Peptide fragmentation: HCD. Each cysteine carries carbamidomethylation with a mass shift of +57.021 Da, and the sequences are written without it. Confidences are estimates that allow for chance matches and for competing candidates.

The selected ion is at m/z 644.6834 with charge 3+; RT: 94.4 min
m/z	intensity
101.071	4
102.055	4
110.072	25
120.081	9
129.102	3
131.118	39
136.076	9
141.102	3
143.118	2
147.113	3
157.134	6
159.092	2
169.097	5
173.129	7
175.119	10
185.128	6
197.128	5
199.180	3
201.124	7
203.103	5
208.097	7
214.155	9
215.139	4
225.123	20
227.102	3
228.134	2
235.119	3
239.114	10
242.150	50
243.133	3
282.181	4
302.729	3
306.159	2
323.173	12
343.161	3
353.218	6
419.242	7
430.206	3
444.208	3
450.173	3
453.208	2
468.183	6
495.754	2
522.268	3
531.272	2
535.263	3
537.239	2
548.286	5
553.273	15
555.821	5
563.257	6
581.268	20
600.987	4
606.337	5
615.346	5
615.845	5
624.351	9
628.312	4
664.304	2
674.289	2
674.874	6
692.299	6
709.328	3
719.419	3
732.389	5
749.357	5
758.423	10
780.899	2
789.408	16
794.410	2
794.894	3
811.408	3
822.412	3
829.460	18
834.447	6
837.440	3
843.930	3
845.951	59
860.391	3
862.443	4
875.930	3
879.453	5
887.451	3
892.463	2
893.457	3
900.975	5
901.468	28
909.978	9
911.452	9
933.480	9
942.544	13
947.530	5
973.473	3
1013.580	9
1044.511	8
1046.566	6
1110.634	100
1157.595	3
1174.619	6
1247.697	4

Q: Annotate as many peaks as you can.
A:
* 101.071 = immonium Q
* 102.055 = immonium E
* 110.072 = immonium H
* 141.102 = internal PA-CO
* 157.134 = internal AL-CO
* 169.097 = internal PA
* 175.119 = y1
* 185.128 = internal AL
* 214.155 = a2
* 215.139 = internal EL-CO
* 225.123 = b2-NH3
* 227.102 = internal PE
* 228.134 = internal LN
* 235.119 = internal HP
* 239.114 = internal TH
* 242.150 = b2
* 243.133 = internal EL
* 282.181 = internal PAL
* 306.159 = y2
* 323.173 = y5^2
* 343.161 = internal LND
* 353.218 = internal PALA
* 419.242 = y3
* 444.208 = internal LNDT
* 468.183 = internal NDTH
* 495.754 = b9^2
* 548.286 = y4
* 555.821 = y10^2
* 615.346 = y11-H2O^2
* 615.845 = y11-H2O^2+i
* 624.351 = y11^2
* 628.312 = y5-NH3
* 674.874 = y12^2
* 732.389 = y13^2
* 758.423 = y6
* 780.899 = y14-NH3^2
* 789.408 = y14^2
* 794.410 = a7
* 822.412 = b7
* 829.460 = y7
* 837.440 = y15-NH3^2
* 845.951 = y15^2
* 900.975 = y16-H2O^2
* 909.978 = y16^2
* 942.544 = y8
* 973.473 = b9-NH3
* 1013.580 = y9
* 1110.634 = y10
* 1157.595 = b11-NH3
* 1174.619 = b11
* 1247.697 = y11

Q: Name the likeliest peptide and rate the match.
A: IQLNDTHPALAIPELMR (99%)

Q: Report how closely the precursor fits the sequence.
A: That is an error of -0.8 ppm, since the calculated m/z is 644.6839.

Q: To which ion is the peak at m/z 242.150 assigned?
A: The signal at m/z 242.150 corresponds to b2, namely the first 2 residues (IQ), charge 1+.